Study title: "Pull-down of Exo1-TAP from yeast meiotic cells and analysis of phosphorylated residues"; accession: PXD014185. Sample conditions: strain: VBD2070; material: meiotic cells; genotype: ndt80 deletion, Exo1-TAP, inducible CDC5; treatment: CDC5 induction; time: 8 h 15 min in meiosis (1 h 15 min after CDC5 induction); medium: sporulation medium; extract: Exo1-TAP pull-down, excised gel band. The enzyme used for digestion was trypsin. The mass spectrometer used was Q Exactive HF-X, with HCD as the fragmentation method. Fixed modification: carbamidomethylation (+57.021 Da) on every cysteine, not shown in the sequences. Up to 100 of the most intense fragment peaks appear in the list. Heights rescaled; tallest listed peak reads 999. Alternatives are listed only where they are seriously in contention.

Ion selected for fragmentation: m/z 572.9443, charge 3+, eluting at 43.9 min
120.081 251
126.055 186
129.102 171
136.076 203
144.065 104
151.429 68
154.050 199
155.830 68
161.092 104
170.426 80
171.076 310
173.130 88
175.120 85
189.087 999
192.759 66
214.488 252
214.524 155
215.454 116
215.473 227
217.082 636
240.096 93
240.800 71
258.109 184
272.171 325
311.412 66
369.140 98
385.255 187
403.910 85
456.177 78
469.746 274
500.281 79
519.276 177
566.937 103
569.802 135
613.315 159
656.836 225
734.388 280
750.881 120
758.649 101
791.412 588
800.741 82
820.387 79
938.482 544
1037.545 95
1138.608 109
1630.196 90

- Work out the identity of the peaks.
  175.120 = y(1); 272.171 = y(2); 385.255 = y(3); 500.281 = y(4); 734.388 = y(6); 791.412 = y(7); 938.482 = y(8); 469.746 = y(8)(2+); 1037.545 = y(9); 519.276 = y(9)(2+); 1138.608 = y(10); 569.802 = y(10)(2+); 613.315 = y(11)(2+); 656.836 = y(12)(2+); 750.881 = y(14)(2+); 217.082 = b(2); 189.087 = a(2); 566.937 = p-H2O(3+); 120.081 = imm. F

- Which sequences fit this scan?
  SESTSSTVFGPHDIPR (confident, 99%)

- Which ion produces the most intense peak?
  m/z 189.087 is a(2): the first 2 residues (SE), charge 1+, minus CO.

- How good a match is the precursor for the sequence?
  -0.2 ppm, based on a calculated m/z of 572.9444.

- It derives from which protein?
  2-deoxy-glucose resistant protein 2 (DGR2, P32330), residues 791 to 806.

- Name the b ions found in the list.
  b2.